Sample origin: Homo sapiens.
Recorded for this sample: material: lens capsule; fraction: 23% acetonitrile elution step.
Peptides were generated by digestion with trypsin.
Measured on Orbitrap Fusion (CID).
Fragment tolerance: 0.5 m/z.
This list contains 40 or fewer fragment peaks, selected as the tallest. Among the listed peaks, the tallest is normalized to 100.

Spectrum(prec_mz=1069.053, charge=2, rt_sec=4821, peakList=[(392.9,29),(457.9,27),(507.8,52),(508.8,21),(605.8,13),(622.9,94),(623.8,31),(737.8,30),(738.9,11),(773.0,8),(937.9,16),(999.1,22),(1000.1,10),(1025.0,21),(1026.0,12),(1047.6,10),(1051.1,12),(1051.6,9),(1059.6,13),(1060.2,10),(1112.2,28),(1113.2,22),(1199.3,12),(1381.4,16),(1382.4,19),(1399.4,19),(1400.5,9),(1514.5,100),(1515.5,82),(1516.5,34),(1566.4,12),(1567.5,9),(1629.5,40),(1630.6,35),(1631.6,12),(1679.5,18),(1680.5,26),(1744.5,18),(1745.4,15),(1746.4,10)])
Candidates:
  (+229.16)-IDLSNNLISSIDN(+0.98)DAFR, fairly high, 95%
PTMs: a TMT 6/10/11-plex tag on the N-terminus and deamidation on N13 | Calculated mass: 2136.0902 Da | Explained intensity: 87% | Bond coverage: 9 of 16 | Protein: Opticin (OPTC, Q9UBM4) | Protein positions: 182-198 | Organism: Homo sapiens
Peak annotations: 392.9 [y3], 507.8 [y4], 622.9 [y5], 737.8 [y6], 937.9 [y8], 1025.0 [y9], 1566.4 [y14], 1679.5 [y15], 457.9 [b2], 999.1 [b7], 1112.2 [b8], 1199.3 [b9], 1399.4 [b11], 1514.5 [b12], 1629.5 [b13], 1744.5 [b14], 605.8 [y5-NH3], 1381.4 [b11-H2O], 1382.4 [b11-NH3], 1059.6 [precursor-H2O++], 508.8 [y4 isotope], 623.8 [y5 isotope], 738.9 [y6 isotope], 1000.1 [b7 isotope], 1026.0 [y9 isotope], 1113.2 [b8 isotope], 1400.5 [b11 isotope], 1515.5 [b12 isotope], 1567.5 [y14 isotope], 1630.6 [b13 isotope], 1745.4 [b14 isotope]